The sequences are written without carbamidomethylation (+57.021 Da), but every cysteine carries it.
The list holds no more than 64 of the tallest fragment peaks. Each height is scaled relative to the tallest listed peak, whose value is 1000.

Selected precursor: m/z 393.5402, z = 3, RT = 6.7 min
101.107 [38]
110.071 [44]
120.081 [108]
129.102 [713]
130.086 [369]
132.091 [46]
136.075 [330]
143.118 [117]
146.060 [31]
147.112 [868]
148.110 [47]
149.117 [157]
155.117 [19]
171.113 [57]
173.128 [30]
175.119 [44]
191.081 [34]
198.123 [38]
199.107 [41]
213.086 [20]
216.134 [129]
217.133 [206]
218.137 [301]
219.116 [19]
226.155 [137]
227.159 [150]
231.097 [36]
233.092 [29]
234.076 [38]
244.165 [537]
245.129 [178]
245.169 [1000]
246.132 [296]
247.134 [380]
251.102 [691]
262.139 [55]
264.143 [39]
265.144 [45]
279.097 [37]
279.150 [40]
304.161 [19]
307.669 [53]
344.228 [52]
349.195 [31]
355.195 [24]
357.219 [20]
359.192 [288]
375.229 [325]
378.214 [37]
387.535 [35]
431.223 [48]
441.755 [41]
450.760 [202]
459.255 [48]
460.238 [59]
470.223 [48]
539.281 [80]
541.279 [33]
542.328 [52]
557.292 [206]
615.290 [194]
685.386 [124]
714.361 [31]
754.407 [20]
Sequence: DYSKKPTPDK, confident, 99%
Modifications: none; Elemental formula: C52H83N13O18; Calculated mass: 1177.5979 Da; Matched intensity: 44%; Organism: Homo sapiens; Measured neutral mass: 1177.599 Da
Peak assignments:
| m/z | ion |
|---|---|
| 147.112 | y1 +K |
| 262.139 | y2 +D |
| 359.192 | y3 +P |
| 460.238 | y4 +T |
| 557.292 | y5 +P |
| 279.150 | y5^2+ |
| 685.386 | y6 +K |
| 450.760 | y8^2+ +SK |
| 355.195 | y9^3+ +Y |
| 279.097 | b2 +DY |
| 129.102 | y1-H2O |
| 130.086 | y1-NH3 |
| 539.281 | y5-H2O |
| 441.755 | y8-H2O^2+ |
| 251.102 | a2 |
| 387.535 | precursor-H2O^3+ |
| 344.228 | int(SKK) |
| 101.107 | immonium K |
| 136.075 | immonium Y |

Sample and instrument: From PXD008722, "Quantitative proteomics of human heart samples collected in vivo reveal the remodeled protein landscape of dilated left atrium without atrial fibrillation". Origin (species): Homo sapiens. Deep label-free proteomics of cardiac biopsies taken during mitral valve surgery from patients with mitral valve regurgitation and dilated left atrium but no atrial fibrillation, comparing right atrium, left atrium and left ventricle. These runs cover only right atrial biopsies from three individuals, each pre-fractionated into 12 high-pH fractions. Sample details: material: right atrium biopsy; clinical group: mitral valve regurgitation; fraction: 4. Enzyme: trypsin. Tandem mass spectra were obtained on Q Exactive by means of HCD fragmentation.